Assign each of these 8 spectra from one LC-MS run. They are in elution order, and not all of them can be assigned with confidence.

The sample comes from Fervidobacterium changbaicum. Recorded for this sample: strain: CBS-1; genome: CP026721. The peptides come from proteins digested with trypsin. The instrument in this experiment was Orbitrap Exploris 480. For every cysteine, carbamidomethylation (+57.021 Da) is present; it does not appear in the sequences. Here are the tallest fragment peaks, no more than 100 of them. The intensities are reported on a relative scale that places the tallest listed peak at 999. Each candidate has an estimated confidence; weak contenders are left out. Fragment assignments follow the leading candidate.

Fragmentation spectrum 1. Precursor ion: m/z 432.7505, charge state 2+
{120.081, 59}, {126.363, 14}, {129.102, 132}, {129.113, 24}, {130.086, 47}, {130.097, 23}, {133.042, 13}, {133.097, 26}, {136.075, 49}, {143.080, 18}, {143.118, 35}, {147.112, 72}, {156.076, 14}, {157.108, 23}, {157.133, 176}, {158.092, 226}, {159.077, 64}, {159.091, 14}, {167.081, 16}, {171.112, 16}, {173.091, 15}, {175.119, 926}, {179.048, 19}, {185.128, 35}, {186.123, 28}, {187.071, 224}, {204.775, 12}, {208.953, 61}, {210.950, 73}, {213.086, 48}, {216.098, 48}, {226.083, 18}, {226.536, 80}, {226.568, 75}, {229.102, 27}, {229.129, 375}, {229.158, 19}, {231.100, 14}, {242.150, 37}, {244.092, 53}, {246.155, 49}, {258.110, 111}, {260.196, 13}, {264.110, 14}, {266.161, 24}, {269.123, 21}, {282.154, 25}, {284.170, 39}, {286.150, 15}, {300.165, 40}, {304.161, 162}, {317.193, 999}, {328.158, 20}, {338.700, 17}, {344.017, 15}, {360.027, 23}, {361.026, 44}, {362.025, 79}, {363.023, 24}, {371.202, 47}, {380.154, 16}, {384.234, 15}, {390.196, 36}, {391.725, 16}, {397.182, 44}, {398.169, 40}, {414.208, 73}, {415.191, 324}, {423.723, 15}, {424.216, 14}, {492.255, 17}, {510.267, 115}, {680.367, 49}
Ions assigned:
147.11 → y1 +K
284.17 → y2 +H
510.27 → y4 +PE
680.37 → y6 +GI
185.13 → b2 +AI
242.15 → b3 +G
129.10 → y1-H2O
130.09 → y1-NH3
266.16 → y2-H2O
492.26 → y4-H2O
157.13 → a2
Possible sequences: {"AIGIPEHK": "60%"}
Neutral mass: 863.486 Da

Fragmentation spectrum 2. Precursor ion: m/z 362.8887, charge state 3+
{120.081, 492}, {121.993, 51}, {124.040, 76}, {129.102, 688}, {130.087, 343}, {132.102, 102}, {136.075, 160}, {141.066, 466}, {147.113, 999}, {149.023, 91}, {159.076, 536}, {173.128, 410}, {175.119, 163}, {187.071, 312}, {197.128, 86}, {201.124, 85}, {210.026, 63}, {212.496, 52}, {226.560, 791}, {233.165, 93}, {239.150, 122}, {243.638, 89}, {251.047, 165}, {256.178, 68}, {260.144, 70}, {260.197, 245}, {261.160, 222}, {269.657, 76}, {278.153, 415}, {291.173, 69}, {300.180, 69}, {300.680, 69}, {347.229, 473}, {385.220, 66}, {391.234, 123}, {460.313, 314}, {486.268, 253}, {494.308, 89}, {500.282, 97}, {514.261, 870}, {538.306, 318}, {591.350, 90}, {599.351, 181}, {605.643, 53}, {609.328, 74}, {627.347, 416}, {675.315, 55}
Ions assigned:
147.11 → y1 +K
260.20 → y2 +I
347.23 → y3 +S
460.31 → y4 +L
256.18 → b2 +VR
385.22 → b3 +E
514.26 → b4 +E
627.35 → b5 +L
129.10 → y1-H2O
130.09 → y1-NH3
239.15 → b2-NH3
120.08 → b2-NH3++
486.27 → a4
599.35 → a5
Possible sequences: {"VREELLSIK": "99%"}
Mass error: -0.2 ppm; From protein: Endonuclease (CBS1_07635, A0ABX5QTM7); Neutral mass: 1085.644 Da

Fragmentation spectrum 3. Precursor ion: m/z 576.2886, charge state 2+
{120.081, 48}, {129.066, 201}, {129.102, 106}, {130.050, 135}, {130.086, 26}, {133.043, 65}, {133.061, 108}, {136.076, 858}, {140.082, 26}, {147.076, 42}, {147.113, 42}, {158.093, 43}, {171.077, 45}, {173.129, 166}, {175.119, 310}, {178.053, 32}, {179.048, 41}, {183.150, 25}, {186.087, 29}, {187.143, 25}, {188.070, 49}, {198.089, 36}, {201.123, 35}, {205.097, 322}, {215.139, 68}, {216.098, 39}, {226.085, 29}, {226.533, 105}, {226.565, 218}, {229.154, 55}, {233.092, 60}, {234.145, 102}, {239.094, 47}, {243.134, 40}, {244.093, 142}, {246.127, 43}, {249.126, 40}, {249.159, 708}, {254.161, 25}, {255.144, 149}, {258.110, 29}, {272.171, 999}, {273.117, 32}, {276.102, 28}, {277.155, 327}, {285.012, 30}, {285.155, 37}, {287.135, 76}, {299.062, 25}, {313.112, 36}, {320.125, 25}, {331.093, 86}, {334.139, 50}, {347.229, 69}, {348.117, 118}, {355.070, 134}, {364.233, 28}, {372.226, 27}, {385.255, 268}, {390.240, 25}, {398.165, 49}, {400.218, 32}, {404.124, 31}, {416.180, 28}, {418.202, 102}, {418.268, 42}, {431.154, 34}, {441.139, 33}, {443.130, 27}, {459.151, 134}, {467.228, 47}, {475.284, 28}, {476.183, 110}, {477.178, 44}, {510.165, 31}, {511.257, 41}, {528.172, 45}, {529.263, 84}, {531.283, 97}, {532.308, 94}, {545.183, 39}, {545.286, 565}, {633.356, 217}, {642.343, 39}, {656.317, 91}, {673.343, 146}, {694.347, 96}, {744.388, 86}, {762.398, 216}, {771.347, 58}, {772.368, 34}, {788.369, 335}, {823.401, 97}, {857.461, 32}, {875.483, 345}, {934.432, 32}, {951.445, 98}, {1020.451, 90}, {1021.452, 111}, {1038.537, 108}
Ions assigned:
175.12 → y1 +R
418.20 → y4 +GAD
531.28 → y5 +I
694.35 → y6 +Y
823.40 → y7 +E
951.45 → y8 +Q
201.12 → b2 +SL
158.09 → y1-NH3
273.12 → y2-NH3
934.43 → y8-NH3
467.23 → y8-H2O++
173.13 → a2
136.08 → imm Y
Possible sequences: {"SLQEYIGADR": "80%"}
Neutral mass: 1150.563 Da
Looks chimeric with: LYLETGGAISK [z=2] - y1 147.11, y2 234.15, b2 277.16, y3 347.23, y5 475.28, y6 532.31, y7 633.36, y8 762.40, y9 875.48, y10 1038.54

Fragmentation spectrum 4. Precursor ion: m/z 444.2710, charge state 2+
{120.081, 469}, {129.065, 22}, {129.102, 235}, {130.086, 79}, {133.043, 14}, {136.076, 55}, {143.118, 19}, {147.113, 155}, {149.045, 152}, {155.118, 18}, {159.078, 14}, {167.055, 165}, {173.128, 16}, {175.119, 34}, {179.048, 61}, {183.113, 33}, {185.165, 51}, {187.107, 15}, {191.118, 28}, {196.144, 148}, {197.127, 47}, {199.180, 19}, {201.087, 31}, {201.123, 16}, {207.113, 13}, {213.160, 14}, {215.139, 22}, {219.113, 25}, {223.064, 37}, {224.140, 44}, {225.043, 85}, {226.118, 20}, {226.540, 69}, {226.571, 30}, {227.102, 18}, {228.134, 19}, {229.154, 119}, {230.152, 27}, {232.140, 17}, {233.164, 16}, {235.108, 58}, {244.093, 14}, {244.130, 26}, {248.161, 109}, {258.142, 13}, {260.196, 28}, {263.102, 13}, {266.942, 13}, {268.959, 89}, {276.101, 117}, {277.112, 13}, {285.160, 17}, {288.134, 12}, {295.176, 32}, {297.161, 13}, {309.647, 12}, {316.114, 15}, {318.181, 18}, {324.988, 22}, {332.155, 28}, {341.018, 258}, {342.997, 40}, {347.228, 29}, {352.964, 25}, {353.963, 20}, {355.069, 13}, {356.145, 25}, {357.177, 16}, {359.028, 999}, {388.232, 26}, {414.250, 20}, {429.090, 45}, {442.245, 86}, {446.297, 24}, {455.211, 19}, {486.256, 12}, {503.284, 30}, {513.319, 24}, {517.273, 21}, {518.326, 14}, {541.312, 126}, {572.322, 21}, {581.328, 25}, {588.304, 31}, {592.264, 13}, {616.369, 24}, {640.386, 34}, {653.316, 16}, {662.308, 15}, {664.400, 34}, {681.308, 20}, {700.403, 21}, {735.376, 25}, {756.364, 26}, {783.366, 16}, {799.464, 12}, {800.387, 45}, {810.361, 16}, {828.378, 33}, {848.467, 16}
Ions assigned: none
Possible sequences: not identified
Neutral mass: 886.527 Da
Some peaks fit a peptide that may have been co-isolated: EIDKIFAENVR [z=3] - y1 175.12, y3 388.23, b4 486.26, y4 517.27, y6 735.38, y7 848.47

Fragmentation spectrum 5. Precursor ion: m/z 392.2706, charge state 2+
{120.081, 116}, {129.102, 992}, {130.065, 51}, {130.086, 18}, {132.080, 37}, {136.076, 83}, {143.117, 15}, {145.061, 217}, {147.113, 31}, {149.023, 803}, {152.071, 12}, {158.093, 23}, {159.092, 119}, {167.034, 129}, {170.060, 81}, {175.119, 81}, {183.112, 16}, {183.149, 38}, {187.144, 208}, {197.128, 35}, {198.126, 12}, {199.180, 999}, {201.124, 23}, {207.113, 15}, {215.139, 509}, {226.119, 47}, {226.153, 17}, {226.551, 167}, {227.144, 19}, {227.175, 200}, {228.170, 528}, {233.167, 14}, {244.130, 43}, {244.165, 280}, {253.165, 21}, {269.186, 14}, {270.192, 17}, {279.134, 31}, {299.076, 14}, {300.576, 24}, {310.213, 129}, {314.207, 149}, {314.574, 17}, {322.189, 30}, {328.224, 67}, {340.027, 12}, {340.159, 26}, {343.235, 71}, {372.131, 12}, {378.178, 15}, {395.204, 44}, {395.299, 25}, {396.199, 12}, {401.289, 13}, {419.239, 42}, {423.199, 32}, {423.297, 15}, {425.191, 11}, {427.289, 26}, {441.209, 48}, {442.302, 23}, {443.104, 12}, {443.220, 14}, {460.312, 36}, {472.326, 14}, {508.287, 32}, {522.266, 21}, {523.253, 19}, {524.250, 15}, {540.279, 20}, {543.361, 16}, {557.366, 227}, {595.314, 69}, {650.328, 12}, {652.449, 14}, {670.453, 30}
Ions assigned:
244.17 → y2 +KP
343.24 → y3 +V
557.37 → y5 +TI
670.45 → y6 +I
227.18 → b2 +LI
328.22 → b3 +T
226.15 → y2-H2O
652.45 → y6-H2O
310.21 → b3-H2O
423.30 → b4-H2O
199.18 → a2
314.21 → internal TIV
427.29 → internal ITIV
442.30 → internal TIVK
Possible sequences: {"LITIVKP": "45%"}
Neutral mass: 782.527 Da

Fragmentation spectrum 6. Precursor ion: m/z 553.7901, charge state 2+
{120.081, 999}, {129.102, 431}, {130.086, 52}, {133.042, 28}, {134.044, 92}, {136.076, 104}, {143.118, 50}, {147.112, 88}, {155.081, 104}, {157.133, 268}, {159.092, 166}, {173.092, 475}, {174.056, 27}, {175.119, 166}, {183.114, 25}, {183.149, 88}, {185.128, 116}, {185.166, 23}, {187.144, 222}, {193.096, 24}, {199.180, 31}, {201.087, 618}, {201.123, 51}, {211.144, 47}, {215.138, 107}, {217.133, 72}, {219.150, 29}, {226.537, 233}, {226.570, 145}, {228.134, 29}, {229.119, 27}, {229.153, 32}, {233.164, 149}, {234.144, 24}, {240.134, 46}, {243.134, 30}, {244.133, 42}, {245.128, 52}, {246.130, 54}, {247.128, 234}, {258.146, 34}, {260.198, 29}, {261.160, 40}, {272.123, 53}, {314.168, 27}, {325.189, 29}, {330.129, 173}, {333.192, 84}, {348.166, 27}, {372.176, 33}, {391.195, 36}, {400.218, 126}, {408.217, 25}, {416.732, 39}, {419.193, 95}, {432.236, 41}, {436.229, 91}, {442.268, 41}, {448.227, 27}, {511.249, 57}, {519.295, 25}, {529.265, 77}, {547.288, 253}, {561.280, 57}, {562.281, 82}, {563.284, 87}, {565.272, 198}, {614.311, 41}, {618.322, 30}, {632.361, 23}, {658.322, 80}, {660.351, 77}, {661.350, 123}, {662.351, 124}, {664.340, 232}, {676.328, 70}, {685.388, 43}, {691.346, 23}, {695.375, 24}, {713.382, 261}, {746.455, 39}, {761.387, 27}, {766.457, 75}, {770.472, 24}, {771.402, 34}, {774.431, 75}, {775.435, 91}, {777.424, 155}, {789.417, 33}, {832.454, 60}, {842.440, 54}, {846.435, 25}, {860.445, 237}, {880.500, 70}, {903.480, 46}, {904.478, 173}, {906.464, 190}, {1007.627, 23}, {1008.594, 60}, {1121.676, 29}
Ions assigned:
147.11 → y1 +K
333.19 → y2 +W
563.28 → y4 +TE
664.34 → y5 +T
777.42 → y6 +L
906.46 → y7 +E
201.12 → b2 +TV
129.10 → y1-H2O
130.09 → y1-NH3
183.11 → b2-H2O
159.09 → imm W
Possible sequences: {"TVELTTEWK": "90%"}
Mass error: +0.1 ppm; Neutral mass: 1105.566 Da

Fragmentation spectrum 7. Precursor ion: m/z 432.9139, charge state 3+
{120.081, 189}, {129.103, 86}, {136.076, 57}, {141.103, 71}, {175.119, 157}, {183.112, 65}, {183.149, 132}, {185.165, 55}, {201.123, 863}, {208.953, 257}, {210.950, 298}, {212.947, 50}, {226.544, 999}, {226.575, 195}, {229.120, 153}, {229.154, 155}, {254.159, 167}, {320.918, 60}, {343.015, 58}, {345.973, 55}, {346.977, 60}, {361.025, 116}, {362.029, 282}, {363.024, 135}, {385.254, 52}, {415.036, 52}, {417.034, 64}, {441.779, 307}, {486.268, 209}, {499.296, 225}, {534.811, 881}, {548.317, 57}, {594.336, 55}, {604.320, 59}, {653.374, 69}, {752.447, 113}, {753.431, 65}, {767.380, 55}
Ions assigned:
175.12 → y1 +R
385.25 → y3 +PL
441.78 → y7++
499.30 → y8++ +D
534.81 → y9++ +A
229.12 → b2 +DL
653.37 → y5-NH3
752.45 → y6-NH3
201.12 → a2
254.16 → internal RP
Possible sequences: {"DLADIVERPLR": "90%"}
Mass error: +0.1 ppm; From protein: YggT family protein (CBS1_00795, A0ABX5QPN0); Neutral mass: 1295.720 Da

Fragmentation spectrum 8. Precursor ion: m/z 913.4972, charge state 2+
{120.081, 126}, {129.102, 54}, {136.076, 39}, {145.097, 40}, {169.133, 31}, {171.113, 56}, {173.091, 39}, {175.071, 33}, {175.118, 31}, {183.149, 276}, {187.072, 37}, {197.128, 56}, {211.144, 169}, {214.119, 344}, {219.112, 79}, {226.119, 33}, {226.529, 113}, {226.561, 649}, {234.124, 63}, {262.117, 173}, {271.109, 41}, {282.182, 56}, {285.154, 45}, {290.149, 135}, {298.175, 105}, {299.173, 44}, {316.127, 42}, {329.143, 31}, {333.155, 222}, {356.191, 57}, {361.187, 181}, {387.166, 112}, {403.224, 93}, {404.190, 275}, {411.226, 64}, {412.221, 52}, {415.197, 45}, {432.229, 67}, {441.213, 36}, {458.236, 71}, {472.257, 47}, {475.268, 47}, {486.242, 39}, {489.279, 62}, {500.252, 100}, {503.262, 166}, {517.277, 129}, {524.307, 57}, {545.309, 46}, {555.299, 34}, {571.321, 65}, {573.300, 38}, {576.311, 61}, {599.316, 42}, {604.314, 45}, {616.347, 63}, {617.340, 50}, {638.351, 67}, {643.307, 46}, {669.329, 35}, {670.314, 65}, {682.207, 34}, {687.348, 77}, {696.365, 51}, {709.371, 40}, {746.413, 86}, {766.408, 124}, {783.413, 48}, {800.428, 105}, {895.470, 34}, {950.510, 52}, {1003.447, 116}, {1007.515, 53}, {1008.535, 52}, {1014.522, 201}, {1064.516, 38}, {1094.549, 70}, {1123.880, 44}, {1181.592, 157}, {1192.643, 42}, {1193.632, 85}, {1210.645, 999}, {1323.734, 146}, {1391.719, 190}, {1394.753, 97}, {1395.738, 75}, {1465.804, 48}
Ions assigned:
411.23 → y3 +YTK
524.31 → y4 +L
638.35 → y5 +N
766.41 → y7 +GA
1014.52 → y9 +TF
1210.65 → y11 +PV
1323.73 → y12 +L
1465.80 → y14 +AA
214.12 → b2 +VN
361.19 → b3 +F
432.23 → b4 +A
503.26 → b5 +A
616.35 → b6 +L
129.10 → y1-H2O
895.47 → y8-H2O
1192.64 → y11-H2O
1193.63 → y11-NH3
415.20 → b4-NH3
599.32 → b6-NH3
696.37 → b7-NH3
475.27 → a5
282.18 → internal ALP
290.15 → internal FAA
298.18 → internal PVT
299.17 → internal ANL
333.16 → internal NFA
356.19 → internal GANL
404.19 → internal NFAA
573.30 → internal PVTFGA
120.08 → imm F
136.08 → imm Y
Possible sequences: {"VNFAALPVTFGANLYTK": "99%"}
Mass error: +1.3 ppm; From protein: ABC transporter substrate-binding protein (CBS1_09560, A0AAE5XD45); Neutral mass: 1824.980 Da